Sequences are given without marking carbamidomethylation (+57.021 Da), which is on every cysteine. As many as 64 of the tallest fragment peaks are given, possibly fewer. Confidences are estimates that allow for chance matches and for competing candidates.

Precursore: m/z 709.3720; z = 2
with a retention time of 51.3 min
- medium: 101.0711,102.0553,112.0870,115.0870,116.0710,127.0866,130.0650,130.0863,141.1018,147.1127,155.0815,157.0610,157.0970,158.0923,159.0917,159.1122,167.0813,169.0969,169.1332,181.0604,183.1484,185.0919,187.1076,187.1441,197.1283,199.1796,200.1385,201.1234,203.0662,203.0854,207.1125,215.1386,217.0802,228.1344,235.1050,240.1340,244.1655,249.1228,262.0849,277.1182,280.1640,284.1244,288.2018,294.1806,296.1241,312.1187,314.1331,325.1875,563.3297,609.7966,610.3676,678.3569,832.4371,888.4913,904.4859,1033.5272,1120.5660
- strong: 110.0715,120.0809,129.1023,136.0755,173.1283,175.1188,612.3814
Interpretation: not identified
Precursor neutral mass: 1416.729 Da

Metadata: Enzyme: trypsin. The method of fragmentation was HCD.